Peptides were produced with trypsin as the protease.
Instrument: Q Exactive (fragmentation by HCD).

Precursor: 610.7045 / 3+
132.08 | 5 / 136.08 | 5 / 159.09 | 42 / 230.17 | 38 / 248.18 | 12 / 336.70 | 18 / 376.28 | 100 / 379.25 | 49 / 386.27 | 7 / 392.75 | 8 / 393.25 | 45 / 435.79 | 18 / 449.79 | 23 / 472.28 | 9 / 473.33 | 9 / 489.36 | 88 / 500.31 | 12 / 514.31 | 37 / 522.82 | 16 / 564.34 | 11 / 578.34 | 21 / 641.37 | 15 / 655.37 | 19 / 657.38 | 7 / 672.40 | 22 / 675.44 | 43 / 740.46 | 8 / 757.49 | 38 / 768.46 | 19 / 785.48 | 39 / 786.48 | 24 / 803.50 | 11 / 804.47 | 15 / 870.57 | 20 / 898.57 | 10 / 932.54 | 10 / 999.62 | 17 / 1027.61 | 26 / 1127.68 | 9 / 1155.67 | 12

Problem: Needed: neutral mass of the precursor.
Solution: Take the m/z, subtract 1.00728, multiply what remains by 3, and you get 1829.092 Da.

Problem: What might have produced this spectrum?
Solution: (tmt)-RGTAGLLEQWLK(tmt), probability 99%

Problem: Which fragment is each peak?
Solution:
  159.09 immonium W
  230.17 cleaved tag
  336.70 b5++
  376.28 y1
  386.27 b1
  393.25 b6++
  449.79 b7++
  489.36 y2
  514.31 b8++
  578.34 b9++
  655.37 b5-NH3
  672.40 b5
  675.44 y3
  757.49 a6
  768.46 b6-NH3
  785.48 b6
  786.48 y4-NH3
  803.50 y4
  870.57 a7
  898.57 b7
  932.54 y5
  999.62 a8
  1027.61 b8
  1127.68 a9
  1155.67 b9

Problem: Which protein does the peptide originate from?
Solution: Abasic site processing protein HMCES (HMCES, Q96FZ2), residues 328 to 339.

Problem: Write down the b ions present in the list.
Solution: b1, b5, b6, b7, b8 and b9.

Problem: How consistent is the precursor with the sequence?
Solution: The theoretical value, m/z 610.7049, yields a relative error of -0.7 ppm.